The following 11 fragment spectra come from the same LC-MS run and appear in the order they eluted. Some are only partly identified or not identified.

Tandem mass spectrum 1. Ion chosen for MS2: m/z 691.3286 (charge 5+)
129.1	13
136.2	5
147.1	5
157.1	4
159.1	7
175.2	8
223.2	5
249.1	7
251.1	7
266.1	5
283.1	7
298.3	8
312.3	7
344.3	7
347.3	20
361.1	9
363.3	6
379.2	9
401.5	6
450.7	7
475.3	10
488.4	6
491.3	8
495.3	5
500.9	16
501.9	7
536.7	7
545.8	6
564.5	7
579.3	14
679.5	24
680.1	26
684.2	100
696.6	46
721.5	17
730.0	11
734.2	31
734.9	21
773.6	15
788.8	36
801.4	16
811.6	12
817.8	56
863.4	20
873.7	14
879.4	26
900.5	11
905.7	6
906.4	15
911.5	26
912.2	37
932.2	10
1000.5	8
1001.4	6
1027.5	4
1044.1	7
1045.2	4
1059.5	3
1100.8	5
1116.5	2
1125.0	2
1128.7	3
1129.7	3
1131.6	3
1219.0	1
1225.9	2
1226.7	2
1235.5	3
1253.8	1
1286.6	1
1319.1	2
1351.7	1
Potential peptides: {"KSKS(+79.97)PIPGQSYLGTERPSSVSSVHSEGDYHR": "90%"}
Theoretical neutral mass: 3451.6158 Da | Error: -2.6 ppm | Cleavages seen: 12 of 30 | From protein: Nuclear receptor corepressor 1 (Ncor1, Q60974) | Precursor neutral mass: 3451.607 Da
Peak labels:
175.2	y1 +R
475.3	y3 +YH
863.4	y7
1000.5	y8 +H
500.9	y8^2
900.5	y16^2
1044.1	y19^2 +GTE
696.6	y19^3
1100.8	y20^2 +L
734.2	y20^3
788.8	y21^3 +Y
1225.9	y22^2 +S
817.8	y22^3
879.4	y24^3 +GQ
911.5	y25^3 +P
344.3	b3 +KSK
721.5	b6 +S(+79.97)PI
545.8	b10^2
684.2	b12^2 +YL
801.4	b7-17
1235.5	b11-18
1125.0	b21-18^2
1128.7	b22-98^2
361.1	b6^2 or b7-98^2
136.2	immonium Y
1001.4	y8 13C

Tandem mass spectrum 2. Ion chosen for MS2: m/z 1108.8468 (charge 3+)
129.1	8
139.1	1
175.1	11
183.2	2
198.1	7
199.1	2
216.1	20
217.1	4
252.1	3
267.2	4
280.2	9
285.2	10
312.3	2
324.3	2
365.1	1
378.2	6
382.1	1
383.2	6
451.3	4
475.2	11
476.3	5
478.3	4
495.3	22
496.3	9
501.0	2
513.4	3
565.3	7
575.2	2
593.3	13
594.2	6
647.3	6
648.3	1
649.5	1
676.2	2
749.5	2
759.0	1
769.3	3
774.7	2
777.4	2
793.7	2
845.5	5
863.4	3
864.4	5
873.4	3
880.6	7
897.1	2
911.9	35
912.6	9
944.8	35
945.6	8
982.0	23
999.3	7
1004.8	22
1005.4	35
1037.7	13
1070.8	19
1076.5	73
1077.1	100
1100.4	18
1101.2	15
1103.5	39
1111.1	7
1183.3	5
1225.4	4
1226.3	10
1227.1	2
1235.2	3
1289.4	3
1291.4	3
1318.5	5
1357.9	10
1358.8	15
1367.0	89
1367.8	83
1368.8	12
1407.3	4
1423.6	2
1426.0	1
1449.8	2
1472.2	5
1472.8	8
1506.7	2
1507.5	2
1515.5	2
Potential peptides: {"SKS(+79.97)PIPGQSYLGTERPSSVSSVHSEGDYHR": "98%"}
Theoretical neutral mass: 3323.5208 Da | Error: -0.7 ppm | Cleavages seen: 10 of 29 | From protein: Nuclear receptor corepressor 1 (Ncor1, Q60974) | Precursor neutral mass: 3323.519 Da
Peak labels:
175.1	y1 +R
475.2	y3 +YH
647.3	y5 +GD
863.4	y7 +SE
1100.4	y20^2
1367.0	y25^2
911.9	y25^3
216.1	b2 +SK
383.2	b3 +S(+79.97)
593.3	b5 +PI
912.6	b26^3
1005.4	b28^3 +DY
845.5	y7-18
1357.9	y25-18^2
1004.8	y28-98^3
198.1	b2-18
285.2	b3-98
495.3	b5-98
575.2	b5-18
649.5	b7-98
777.4	b8-98
864.4	b9-98
1226.3	b24-98^2
565.3	a5
1076.5	precursor-98^3
496.3	b5-98 13C
594.2	b5 13C
648.3	y5 13C

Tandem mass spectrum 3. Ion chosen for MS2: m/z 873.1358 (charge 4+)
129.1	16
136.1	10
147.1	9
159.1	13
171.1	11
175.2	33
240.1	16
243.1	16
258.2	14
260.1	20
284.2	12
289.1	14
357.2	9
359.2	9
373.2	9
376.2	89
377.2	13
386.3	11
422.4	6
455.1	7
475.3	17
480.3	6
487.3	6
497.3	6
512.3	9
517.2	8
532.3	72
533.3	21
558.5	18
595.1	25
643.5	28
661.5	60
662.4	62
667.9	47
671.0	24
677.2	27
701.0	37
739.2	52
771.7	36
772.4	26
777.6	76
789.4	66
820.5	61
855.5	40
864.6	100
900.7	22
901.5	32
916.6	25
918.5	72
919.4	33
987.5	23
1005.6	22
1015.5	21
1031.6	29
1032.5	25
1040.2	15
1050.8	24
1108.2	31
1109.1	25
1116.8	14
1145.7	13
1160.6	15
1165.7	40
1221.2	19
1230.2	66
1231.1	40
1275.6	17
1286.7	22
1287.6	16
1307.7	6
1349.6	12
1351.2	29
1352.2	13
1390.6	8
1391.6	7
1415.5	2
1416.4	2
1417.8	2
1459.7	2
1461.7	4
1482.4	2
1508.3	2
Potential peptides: unidentified
Precursor neutral mass: 3488.514 Da

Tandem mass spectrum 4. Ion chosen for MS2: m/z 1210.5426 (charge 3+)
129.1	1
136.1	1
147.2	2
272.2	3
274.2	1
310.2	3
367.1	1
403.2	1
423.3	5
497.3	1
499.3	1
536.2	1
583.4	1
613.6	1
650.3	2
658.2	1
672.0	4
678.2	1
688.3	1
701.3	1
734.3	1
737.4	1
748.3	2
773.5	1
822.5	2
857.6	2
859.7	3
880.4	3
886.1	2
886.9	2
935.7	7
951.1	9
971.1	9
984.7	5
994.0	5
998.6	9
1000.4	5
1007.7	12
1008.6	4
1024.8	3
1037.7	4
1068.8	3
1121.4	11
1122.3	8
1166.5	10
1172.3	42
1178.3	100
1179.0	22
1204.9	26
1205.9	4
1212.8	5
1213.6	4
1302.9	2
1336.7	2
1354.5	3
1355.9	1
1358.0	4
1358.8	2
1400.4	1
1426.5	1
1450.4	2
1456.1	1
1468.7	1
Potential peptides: {"RDSAYGSFSTCSSTPDHTLPKADASS(+79.97)TENILYK": "45%", "RDSAYGSFSTCSSTPDHTLPKADAS(+79.97)STENILYK": "40%"}
The doubt is over which residue is modified.
From protein: Protein Shroom2 (Shroom2, A2ALU4) | Precursor neutral mass: 3628.606 Da
Peak labels (top candidate):
147.2	y1 +K
310.2	y2 +Y
423.3	y3 +L
880.4	y7
984.7	y17^2
272.2	b2 +RD
951.1	b18^2
1007.7	b19^2 +L
935.7	y17-98^2
1179.0	y22-98^2
998.6	b19-18^2
1178.3	precursor-98^3
1204.9	precursor-18^3

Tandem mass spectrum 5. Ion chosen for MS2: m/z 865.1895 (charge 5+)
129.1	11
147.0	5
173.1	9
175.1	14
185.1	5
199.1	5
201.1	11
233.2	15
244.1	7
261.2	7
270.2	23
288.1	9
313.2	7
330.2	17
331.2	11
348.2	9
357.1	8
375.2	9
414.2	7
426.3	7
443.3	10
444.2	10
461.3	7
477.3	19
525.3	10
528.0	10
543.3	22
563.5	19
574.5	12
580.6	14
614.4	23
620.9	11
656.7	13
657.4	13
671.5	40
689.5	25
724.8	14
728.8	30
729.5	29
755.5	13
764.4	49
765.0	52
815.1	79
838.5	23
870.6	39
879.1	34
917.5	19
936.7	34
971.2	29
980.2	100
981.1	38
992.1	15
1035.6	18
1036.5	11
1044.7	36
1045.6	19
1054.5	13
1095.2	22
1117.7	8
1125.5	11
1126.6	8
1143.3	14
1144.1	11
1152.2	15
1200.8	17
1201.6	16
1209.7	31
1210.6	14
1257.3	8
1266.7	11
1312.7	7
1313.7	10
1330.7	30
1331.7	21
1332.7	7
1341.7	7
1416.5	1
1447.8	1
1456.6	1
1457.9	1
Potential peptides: {"SSISSVLKDPDSNPYSLLDNTESDQTADTDASESHHSTNR at M+1": "30%", "SSISSVLKDPDSNPYSLLDNTESDQ(+0.98)TADTDASESHHSTNR": "25%", "SSISSVLKDPDSNPYSLLDN(+0.98)TESDQTADTDASESHHSTNR": "15%", "SSISSVLKDPDSN(+0.98)PYSLLDNTESDQTADTDASESHHSTNR": "10%"}
Precursor neutral mass: 4320.911 Da (M+1 peak)
Peak labels (top candidate):
477.3	y4
614.4	y5 +H
838.5	y7 +SH
1054.5	y9 +SE
528.0	y9^2
1125.5	y10 +A
563.5	y10^2
620.9	y11^2 +D
1341.7	y12 +T
671.5	y12^2
1456.6	y13 +D
728.8	y13^2
764.4	y14^2 +A
815.1	y15^2 +T
879.1	y16^2 +Q
936.7	y17^2 +D
980.2	y18^2 +S
1044.7	y19^2 +E
1095.2	y20^2 +T
1152.2	y21^2 +N
1209.7	y22^2 +D
288.1	b3 +SSI
375.2	b4 +S
917.5	b9
1330.7	b13
1117.7	b21^2
1257.3	y23-18^2
270.2	b3-18
357.1	b4-18
444.2	b5-18
543.3	b6-18
1312.7	b13-18
147.0	a2
175.1	y1 or b2
1313.7	b13-17 or y24-18^2
1126.6	y10 13C
1331.7	b13 13C

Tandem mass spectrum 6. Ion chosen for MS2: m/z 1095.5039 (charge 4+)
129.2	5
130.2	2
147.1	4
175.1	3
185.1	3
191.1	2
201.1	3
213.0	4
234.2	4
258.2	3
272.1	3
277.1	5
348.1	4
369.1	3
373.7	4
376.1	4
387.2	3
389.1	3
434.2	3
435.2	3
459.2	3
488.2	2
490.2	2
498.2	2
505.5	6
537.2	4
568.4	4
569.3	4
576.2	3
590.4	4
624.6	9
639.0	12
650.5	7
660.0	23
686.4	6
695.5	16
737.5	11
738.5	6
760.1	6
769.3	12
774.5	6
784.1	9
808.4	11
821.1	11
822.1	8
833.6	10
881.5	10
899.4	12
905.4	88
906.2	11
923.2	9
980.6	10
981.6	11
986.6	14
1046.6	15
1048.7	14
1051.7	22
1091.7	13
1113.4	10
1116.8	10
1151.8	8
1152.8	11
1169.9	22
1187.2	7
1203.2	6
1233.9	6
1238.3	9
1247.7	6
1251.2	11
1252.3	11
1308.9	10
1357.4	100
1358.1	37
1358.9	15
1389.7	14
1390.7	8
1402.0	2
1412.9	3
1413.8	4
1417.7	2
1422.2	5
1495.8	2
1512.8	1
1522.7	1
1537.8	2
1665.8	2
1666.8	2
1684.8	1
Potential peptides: {"LSSDLTRETDEAAFEPDYNESDSESNVSVKEEEAVASISK at M+1": "55%", "LSSDLTRETDEAAFEPDYNESDSESN(+0.98)VSVKEEEAVASISK": "25%"}
Deamidation and a 13C precursor both add about 1 Da.
Precursor neutral mass: 4377.986 Da (M+1 peak)
Peak labels (top candidate):
147.1	y1 +K
234.2	y2 +S
434.2	y4 +SI
505.5	y5 +A
1169.9	y22^2
1251.2	y23^2 +Y
1308.9	y24^2 +D
1357.4	y25^2 +P
905.4	y25^3
201.1	b2 +LS
1247.7	b11
624.6	b11^2
660.0	b12^2 +A
1389.7	b13 +A
695.5	b13^2
769.3	b14^2 +F
1665.8	b15 +E
833.6	b15^2
129.2	y1-18
1390.7	b13 13C
1666.8	b15 13C

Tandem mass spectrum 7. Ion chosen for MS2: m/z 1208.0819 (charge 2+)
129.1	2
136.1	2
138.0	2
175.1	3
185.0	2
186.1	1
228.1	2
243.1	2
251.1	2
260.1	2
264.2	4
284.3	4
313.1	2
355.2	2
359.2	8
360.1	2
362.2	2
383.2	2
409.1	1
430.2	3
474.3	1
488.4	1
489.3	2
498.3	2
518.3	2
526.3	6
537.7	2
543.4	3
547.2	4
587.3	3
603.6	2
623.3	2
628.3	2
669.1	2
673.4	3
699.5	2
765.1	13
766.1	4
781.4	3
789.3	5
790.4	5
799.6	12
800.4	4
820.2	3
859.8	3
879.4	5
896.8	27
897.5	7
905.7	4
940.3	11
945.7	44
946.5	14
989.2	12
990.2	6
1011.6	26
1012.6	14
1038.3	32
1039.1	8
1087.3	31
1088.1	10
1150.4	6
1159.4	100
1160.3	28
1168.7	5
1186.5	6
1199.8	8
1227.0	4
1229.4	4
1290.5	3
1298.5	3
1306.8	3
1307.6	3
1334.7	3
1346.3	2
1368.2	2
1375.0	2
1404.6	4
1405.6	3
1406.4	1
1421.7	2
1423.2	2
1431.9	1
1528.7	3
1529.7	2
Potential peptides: {"LEPVSPPS(+79.97)PPHADPELELAPSR": "98%"}
Theoretical neutral mass: 2414.1519 Da | Error: -1.1 ppm | Cleavages seen: 11 of 21 | From protein: Nuclear receptor corepressor 2 (Ncor2, Q9WU42) | Precursor neutral mass: 2414.149 Da
Peak labels:
175.1	y1 +R
359.2	y3 +PS
430.2	y4 +A
543.4	y5 +L
1011.6	y9
1334.7	y12 +HAD
1528.7	y14 +PP
765.1	y14^2
945.7	y17^2 +PPS(+79.97)
989.2	y18^2 +S
1087.3	y20^2 +PV
243.1	b2 +LE
623.3	b6
1404.6	b13
799.6	y15-98^2
940.3	y18-98^2
789.3	b8-98
1306.8	b13-98
896.8	y16^2 or y17-98^2
1038.3	y19^2 or y20-98^2
1159.4	precursor-98^2
360.1	y3 13C
1012.6	y9 13C
1307.6	b13-98 13C
1405.6	b13 13C
1529.7	y14 13C

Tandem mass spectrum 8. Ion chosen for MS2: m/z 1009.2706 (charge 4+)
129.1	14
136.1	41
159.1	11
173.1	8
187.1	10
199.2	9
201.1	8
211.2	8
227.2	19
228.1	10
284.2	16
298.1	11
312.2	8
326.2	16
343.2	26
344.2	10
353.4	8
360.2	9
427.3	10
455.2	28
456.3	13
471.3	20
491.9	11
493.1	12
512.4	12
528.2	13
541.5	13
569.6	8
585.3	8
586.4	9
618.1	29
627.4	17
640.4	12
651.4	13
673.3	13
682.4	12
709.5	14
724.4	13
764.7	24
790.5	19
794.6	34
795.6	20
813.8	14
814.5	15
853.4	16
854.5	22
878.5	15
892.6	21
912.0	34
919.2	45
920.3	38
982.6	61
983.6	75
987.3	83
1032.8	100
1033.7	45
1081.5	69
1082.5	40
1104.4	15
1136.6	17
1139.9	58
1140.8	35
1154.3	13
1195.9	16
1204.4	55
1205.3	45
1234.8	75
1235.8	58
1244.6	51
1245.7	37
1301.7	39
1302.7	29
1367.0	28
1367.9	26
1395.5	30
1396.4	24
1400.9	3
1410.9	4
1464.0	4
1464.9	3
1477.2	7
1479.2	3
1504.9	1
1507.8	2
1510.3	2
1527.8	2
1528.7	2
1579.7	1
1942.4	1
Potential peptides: {"KYYPTAEEVYGPEVETIVQEEDTQ(+0.98)PLTEPIIKPVK": "75%", "KYYPTAEEVYGPEVETIVQEEDTQPLTEPIIKPVK at M+1": "10%"}
Deamidation and a 13C precursor both add about 1 Da.
From protein: 116 kDa U5 small nuclear ribonucleoprotein component (Eftud2, O08810) | Precursor neutral mass: 4033.053 Da
Peak labels (top candidate):
343.2	y3 +PVK
471.3	y4 +K
794.6	y7 +PII
569.6	y10^2 +LTE
1234.8	y11 +P
618.1	y11^2
682.4	y12^2 +Q(+0.98)
790.5	y14^2 +DT
983.6	y17^2 +QEE
1032.8	y18^2 +V
1139.9	y20^2 +TI
1204.4	y21^2 +E
912.0	y24^3 +PEV
1395.5	y25^2 +G
1477.2	y26^2 +Y
1104.4	y29^3 +EEV
455.2	b3 +KYY
724.4	b6 +PTA
853.4	b7 +E
982.6	b8 +E
491.9	b8^2
1081.5	b9 +V
541.5	b9^2
1244.6	b10 +Y
1301.7	b11 +G
651.4	b11^2
1527.8	b13 +PE
764.7	b13^2
813.8	b14^2 +V
878.5	b15^2 +E
1400.9	b24^2
129.1	y1-18
326.2	y3-17
427.3	a3 or b7^2
136.1	immonium Y
795.6	y7 13C
1082.5	b9 13C
1235.8	y11 13C
1245.7	b10 13C
1302.7	b11 13C
1528.7	b13 13C

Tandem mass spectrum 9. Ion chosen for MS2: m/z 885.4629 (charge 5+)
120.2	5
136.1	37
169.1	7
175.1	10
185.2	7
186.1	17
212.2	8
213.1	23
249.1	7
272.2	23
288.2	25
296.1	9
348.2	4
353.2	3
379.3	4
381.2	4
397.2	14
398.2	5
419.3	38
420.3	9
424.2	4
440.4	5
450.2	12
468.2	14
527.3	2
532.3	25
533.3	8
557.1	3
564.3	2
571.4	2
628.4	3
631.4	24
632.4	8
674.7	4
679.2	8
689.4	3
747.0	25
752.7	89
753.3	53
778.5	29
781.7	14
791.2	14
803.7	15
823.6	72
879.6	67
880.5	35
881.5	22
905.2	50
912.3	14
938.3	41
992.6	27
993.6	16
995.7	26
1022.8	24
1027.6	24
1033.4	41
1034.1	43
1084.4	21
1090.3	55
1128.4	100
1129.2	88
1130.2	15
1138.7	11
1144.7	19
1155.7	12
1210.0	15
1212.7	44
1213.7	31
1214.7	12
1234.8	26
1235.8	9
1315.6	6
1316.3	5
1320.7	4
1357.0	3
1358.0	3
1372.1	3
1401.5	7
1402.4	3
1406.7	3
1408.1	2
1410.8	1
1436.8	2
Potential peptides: {"ASHTAPQVLFSHREPPLELKDTDAAVGDNIGYITFVLFPR at M+1": "50%", "ASHTAPQVLFSHREPPLELKDTDAAVGDN(+0.98)IGYITFVLFPR": "20%"}
Deamidation and a 13C precursor both add about 1 Da.
Precursor neutral mass: 4422.278 Da (M+1 peak)
Peak labels (top candidate):
175.1	y1 +R
272.2	y2 +P
419.3	y3 +F
532.3	y4 +L
631.4	y5 +V
778.5	y6 +F
879.6	y7 +T
992.6	y8 +I
1155.7	y9 +Y
1212.7	y10 +G
296.1	b3 +ASH
397.2	b4 +T
468.2	b5 +A
781.7	b14^2
905.2	b25^3
938.3	b26^3 +V
1033.4	b29^3 +GDN
1090.3	b31^3 +IG
1138.7	y9-17
379.3	b4-18
450.2	b5-18
120.2	immonium F
136.1	immonium Y
398.2	b4 13C
420.3	y3 13C
533.3	y4 13C
632.4	y5 13C
880.5	y7 13C
993.6	y8 13C
1213.7	y10 13C

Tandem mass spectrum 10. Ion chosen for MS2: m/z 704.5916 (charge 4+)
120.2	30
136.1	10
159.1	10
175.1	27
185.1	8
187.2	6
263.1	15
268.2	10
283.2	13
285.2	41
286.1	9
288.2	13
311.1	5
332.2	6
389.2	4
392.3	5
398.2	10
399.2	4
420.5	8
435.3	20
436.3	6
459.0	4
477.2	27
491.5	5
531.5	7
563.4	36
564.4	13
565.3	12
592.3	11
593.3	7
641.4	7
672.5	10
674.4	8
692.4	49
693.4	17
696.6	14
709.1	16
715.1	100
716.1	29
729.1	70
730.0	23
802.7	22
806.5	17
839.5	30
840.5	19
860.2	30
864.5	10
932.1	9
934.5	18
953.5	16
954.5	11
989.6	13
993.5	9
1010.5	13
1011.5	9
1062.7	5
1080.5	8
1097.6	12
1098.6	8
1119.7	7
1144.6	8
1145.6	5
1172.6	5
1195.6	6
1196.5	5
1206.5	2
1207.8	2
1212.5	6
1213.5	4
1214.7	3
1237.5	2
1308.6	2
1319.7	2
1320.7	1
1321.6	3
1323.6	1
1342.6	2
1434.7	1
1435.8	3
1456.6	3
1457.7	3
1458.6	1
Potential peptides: {"FHLDLTHPVED(-18.01)GIFDSGNFEQFLR": "50%", "FHLDLTHPVE(-18.01)DGIFDSGNFEQFLR": "25%", "FHLD(-18.01)LTHPVEDGIFDSGNFEQFLR": "5%"}
The doubt is over which residue is modified.
Precursor neutral mass: 2814.337 Da
Peak labels (top candidate):
175.1	y1 +R
288.2	y2 +L
435.3	y3 +F
563.4	y4 +Q
692.4	y5 +E
839.5	y6 +F
420.5	y6^2
953.5	y7 +N
477.2	y7^2
1010.5	y8 +G
1097.6	y9 +S
1212.5	y10 +D
285.2	b2 +FH
398.2	b3 +L
864.5	b7
672.5	b12^2
1456.6	b13 +I
729.1	b13^2
802.7	b14^2 +F
860.2	b15^2 +D
932.1	b17^2 +SG
1062.7	b19^2 +NF
674.4	y5-18
993.5	y8-17
1080.5	y9-17
1195.6	y10-17
268.2	b2-17
436.3	y3 13C
564.4	y4 13C
693.4	y5 13C
840.5	y6 13C
954.5	y7 13C
1011.5	y8 13C
1098.6	y9 13C
1196.5	y10-17 13C
1213.5	y10 13C
1457.7	b13 13C

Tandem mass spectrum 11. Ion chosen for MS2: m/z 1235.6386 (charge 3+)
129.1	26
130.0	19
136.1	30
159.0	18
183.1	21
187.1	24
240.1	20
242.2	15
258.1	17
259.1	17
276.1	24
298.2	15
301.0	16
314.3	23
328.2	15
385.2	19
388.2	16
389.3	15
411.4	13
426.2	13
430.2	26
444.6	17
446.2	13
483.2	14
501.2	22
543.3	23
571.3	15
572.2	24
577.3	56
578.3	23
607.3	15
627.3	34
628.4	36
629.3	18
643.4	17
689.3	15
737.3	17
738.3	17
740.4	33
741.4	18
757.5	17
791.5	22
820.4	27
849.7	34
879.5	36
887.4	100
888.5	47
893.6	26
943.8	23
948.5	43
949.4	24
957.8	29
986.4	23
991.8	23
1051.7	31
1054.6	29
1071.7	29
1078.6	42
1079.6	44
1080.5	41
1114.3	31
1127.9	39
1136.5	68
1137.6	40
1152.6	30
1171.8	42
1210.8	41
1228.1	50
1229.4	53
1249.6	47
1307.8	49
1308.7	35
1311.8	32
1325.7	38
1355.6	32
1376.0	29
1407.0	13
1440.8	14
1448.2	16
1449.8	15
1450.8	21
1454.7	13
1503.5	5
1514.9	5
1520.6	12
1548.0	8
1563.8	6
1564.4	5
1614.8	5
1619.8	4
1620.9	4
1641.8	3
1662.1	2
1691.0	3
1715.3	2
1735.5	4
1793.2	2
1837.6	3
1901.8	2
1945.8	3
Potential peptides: {"VERLELFPVELEKDSEGLGISIIGMGAGADMGLEK at M+2": "99%"}
Theoretical neutral mass: 3701.8896 Da | Cleavages seen: 20 of 34 | From protein: Neurabin-2 (Ppp1r9b, Q6R891) | Precursor neutral mass: 3703.894 Da (M+2 peak)
Peak labels:
276.1	y2 +EK
446.2	y4 +GL
577.3	y5 +M
820.4	y8 +GAD
948.5	y10 +GA
1079.6	y11 +M
1136.5	y12 +G
1249.6	y13 +I
1449.8	y15 +SI
1619.8	y17 +GI
385.2	b3 +VER
627.3	b5 +LE
314.3	b5^2
740.4	b6 +L
887.4	b7 +F
444.6	b7^2
1325.7	b11
1454.7	b12 +E
849.7	b14^2 +KD
957.8	b16^2 +SE
986.4	b17^2 +G
1127.9	b20^2 +LGI
1228.1	b22^2 +SI
1407.0	b26^2
1563.8	b30^2
129.1	y1-18
258.1	y2-18
1307.8	b11-18
1229.4	precursor-18^3
578.3	y5 13C
741.4	b6 13C
888.5	b7 13C
949.4	y10 13C
1137.6	y12 13C
1308.7	b11-18 13C
1620.9	y17 13C

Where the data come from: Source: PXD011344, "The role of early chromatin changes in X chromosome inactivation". Material from Mus musculus was analysed. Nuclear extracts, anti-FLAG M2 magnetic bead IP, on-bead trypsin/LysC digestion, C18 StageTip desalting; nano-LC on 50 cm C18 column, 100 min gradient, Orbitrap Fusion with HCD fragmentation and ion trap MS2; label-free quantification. Conditions of this sample: strain: TX1072 female embryonic stem cell line or derived clone; material: embryonic stem cell nuclear extract; extract: anti-FLAG immunoprecipitation, on-bead digest. Enzyme used for proteolysis: trypsin. For these measurements the instrument was Orbitrap Fusion and fragmentation was done by HCD. Low-resolution MS/MS; allow 0.5 m/z on fragment masses.